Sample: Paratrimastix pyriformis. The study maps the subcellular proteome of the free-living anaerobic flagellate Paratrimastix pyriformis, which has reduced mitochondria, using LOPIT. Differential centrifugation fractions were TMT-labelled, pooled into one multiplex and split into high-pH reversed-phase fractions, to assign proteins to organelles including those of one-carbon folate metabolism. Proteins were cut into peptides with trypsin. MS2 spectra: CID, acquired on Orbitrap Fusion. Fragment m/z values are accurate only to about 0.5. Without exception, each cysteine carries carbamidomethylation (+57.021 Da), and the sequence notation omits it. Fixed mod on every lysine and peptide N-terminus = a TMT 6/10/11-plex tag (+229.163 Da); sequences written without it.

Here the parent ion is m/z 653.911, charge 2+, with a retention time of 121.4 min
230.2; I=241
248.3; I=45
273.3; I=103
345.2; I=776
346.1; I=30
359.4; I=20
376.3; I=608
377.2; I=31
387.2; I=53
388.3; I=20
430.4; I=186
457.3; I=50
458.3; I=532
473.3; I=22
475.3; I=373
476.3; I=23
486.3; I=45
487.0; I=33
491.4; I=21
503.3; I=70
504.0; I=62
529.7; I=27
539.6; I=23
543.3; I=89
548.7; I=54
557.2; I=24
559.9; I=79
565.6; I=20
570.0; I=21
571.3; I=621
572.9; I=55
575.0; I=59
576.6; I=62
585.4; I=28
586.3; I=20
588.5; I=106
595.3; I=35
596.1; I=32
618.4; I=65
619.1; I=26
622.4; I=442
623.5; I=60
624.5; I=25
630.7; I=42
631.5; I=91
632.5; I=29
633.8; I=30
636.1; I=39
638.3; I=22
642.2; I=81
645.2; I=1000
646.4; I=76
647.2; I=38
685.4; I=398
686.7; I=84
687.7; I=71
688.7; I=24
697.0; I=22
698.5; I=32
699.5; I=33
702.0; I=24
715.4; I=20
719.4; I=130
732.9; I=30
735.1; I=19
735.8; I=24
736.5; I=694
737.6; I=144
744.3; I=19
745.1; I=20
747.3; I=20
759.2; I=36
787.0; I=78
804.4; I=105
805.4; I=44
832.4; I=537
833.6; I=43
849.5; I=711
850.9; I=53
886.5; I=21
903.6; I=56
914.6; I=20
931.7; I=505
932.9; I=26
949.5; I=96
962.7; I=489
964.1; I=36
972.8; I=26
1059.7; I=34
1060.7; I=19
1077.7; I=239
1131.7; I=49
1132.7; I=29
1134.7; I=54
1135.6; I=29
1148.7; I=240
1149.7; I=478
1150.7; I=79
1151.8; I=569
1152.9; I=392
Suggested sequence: DILNFVK
Confidence: high
Formula: C56[13C]8H105N11[15N]2O15; Monoisotopic mass: 1305.8062 Da; Backbone bonds with an ion: 6 of 6; Species: Paratrimastix pyriformis; Neutral mass: 1305.807 Da
Fragment ions:
* 345.2 = b1
* 376.3 = y1
* 377.2 = y1+i
* 430.4 = a2
* 457.3 = y2-H2O
* 458.3 = b2
* 475.3 = y2
* 476.3 = y2+i
* 543.3 = a3
* 571.3 = b3
* 622.4 = y3
* 623.5 = y3+i
* 645.2 = p-H2O^2
* 685.4 = b4
* 719.4 = y4-NH3
* 736.5 = y4
* 737.6 = y4+i
* 804.4 = a5
* 832.4 = b5
* 833.6 = b5+i
* 849.5 = y5
* 914.6 = b6-NH3
* 931.7 = b6
* 932.9 = b6+i
* 962.7 = y6